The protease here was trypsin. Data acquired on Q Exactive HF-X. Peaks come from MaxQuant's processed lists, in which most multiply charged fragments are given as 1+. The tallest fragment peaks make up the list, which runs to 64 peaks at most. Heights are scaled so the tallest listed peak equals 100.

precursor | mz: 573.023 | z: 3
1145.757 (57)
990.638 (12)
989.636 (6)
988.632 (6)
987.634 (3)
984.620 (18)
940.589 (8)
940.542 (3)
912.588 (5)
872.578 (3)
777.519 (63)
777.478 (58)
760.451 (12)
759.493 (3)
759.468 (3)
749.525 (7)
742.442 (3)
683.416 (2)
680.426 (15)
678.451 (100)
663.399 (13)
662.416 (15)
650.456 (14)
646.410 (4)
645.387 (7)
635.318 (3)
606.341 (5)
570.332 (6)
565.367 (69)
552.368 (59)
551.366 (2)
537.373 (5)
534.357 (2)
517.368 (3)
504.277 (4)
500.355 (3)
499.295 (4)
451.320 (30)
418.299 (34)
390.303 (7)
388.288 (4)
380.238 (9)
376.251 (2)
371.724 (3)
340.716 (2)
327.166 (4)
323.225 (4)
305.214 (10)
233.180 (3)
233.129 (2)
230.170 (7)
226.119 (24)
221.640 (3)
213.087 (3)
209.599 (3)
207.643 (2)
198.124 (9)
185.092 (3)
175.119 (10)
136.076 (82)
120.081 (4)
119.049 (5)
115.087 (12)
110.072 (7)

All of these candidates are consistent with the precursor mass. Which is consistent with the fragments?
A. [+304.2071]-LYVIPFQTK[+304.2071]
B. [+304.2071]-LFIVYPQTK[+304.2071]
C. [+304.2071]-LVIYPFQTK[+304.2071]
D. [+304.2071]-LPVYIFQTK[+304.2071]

Which one? B, [+304.2071]-LFIVYPQTK[+304.2071]. Matches (b and y ions) = 5 for A, 11 for B, 6 for C and 7 for D.

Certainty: near certain, 99%
Assigned peaks: 120.081 immonium F, 136.076 immonium Y, 198.124 PQ-CO internal, 226.119 PQ internal, 305.214 tag ion, 327.166 PQT internal, 340.716 y3 2+, 380.238 y4-H2O 2+, 390.303 a1, 418.299 b1, 451.320 y1, 534.357 y2-H2O, 537.373 a2, 552.368 y2, 565.367 b2, 650.456 a3, 662.416 y3-H2O, 663.399 y3-NH3, 678.451 b3, 680.426 y3, 749.525 a4, 759.468 y4-H2O, 760.451 y4-NH3, 777.478 y4, 777.519 b4, 912.588 a5, 940.542 y5, 940.589 b5